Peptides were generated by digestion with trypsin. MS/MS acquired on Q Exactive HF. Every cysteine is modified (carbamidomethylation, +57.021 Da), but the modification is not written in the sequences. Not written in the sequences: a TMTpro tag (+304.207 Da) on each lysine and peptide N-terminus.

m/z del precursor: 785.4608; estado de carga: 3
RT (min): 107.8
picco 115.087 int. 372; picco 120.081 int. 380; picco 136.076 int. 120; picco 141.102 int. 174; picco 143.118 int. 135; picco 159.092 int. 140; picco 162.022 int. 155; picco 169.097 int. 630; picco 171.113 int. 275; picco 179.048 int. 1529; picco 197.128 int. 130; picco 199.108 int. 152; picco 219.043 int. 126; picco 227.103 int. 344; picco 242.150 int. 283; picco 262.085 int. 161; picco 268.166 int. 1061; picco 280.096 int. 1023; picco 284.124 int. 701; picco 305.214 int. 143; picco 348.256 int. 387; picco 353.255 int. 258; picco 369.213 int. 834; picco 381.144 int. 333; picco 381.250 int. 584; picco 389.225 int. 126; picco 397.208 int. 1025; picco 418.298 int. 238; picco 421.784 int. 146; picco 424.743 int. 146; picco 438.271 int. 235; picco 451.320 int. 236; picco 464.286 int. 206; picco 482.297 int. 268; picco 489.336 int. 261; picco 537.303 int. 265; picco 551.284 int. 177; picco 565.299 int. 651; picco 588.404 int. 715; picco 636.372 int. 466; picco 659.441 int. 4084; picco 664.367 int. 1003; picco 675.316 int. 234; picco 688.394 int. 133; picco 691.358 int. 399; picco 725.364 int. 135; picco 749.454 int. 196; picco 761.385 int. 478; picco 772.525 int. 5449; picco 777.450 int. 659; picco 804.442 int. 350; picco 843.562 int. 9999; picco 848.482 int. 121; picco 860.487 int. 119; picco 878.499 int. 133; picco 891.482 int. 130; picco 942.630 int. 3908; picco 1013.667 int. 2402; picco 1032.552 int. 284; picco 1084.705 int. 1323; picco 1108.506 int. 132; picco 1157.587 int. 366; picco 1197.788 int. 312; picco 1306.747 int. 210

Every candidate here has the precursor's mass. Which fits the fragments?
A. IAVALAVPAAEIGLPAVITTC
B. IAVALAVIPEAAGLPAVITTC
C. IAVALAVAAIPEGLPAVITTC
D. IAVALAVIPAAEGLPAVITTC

Answer C: IAVALAVAAIPEGLPAVITTC. Ion matches (b and y): 11 for A, 11 for B, 15 for C and 11 for D.

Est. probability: 0.99
Fragment annotation: {"y1": 179.048, "y2": 280.096, "y3": 381.144, "y7": 761.385, "y11": 1157.587, "b1": 418.298, "b2": 489.336, "b3": 588.404, "b4": 659.441, "b5": 772.525, "b6": 843.562, "b7": 942.630, "b8": 1013.667, "b9": 1084.705, "b10": 1197.788, "y2-H2O": 262.085, "internal PA-CO": 141.102, "internal AV-CO": 143.118, "internal PA": 169.097, "internal AV": 171.113, "internal PE-CO": 199.108, "internal PE": 227.103, "internal AVA": 242.150, "internal GLP": 268.166, "internal PEG": 284.124, "internal LPAV": 381.250, "internal IPEG": 397.208, "internal PAVIT": 482.297, "internal PEGLPA": 565.299, "whole tag": 305.214}